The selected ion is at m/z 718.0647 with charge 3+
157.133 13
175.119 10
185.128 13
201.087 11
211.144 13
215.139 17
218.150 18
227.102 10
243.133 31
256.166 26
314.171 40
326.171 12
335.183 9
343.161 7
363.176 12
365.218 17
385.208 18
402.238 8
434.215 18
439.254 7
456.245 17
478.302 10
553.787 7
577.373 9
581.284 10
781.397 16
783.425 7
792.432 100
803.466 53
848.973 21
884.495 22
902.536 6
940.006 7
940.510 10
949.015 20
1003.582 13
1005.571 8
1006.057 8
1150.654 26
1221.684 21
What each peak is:
y2 +AK: 218.150
y3 +F: 365.218
y4 +L: 478.302
y5 +V: 577.373
y7 +PE: 803.466
y7++: 402.238
y8 +V: 902.536
y9 +T: 1003.582
y10 +F: 1150.654
y11 +A: 1221.684
y15++: 792.432
y16++ +L: 848.973
y17++ +A: 884.495
y18++ +E: 949.015
b3 +AAL: 256.166
b4 +E: 385.208
b5 +A: 456.245
y15-H2O++: 783.425
y18-H2O++: 940.006
y18-NH3++: 940.510
internal AL-CO: 157.133
internal AL: 185.128
internal EA: 201.087
internal LP: 211.144
internal LE-CO: 215.139
internal PE: 227.102
internal LE: 243.133
internal ALE: 314.171
internal VPE: 326.171
internal PAGH: 363.176
internal PAGHA: 434.215
internal PEVL: 439.254
internal PAGHAF: 581.284
Possible identities:
  AALEALPAGHAFTVPEVLFAK (prob. 99%)
Elemental formula: C102H158N24O27 | Cleavages seen: 13 of 20 | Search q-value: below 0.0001 | Organism: Paracoccus denitrificans | Measured neutral mass: 2151.172 Da | Stretches of unproven order: A1-L3, P7-H10, P15-E16, A20-K21

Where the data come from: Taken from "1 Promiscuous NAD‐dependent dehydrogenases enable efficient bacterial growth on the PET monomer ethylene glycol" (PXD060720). The specimen is from Paracoccus denitrificans SD1. Sample conditions: material: cells. The digest was prepared with trypsin. The instrument in this experiment was Orbitrap Exploris 480; ions were fragmented by HCD.